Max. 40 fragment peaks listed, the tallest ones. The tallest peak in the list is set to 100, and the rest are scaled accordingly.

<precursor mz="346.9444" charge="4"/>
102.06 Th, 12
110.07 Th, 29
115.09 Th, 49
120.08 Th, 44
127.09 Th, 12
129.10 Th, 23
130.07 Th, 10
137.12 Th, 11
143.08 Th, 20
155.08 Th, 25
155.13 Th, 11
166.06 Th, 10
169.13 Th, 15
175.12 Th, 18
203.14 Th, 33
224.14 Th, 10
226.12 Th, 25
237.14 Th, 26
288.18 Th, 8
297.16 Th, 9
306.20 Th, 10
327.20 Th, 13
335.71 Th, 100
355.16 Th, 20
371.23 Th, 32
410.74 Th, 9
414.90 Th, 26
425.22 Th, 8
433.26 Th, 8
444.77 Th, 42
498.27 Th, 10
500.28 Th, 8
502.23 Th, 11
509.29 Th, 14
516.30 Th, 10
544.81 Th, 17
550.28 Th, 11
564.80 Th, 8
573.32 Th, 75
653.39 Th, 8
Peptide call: AAPGAEFAPNKRR 99%
Modified residues: none
Elemental formula: C60H97N21O17
Calculated mass: 1383.7371 Da
Mass error: +8.2 ppm
Protein match: Non-POU domain-containing octamer-binding protein (NONO, Q15233)
Species: Homo sapiens
Residues the ladder does not order: P9-R12
Matched peaks:
y5++: 335.71
y10++: 573.32
a2: 115.09
imm(F): 120.08
y7++: 444.77
y6++: 371.23
y11+++: 414.90
int. PG: 155.08
int. APG: 226.12
b2: 143.08
int. PGAE: 355.16
y1: 175.12
y9++: 544.81
y8++: 509.29
y5-NH3++: 327.20
imm(E): 102.06
int. PG-CO: 127.09
int. PGAEF: 502.23
y5+++: 224.14
b4: 297.16
y10-NH3++: 564.80
y5-NH3: 653.39
y8-H2O++: 500.28

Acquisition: The origin of the sample is Homo sapiens. Proteins were cut into peptides with trypsin. The peptide ions were fragmented by HCD.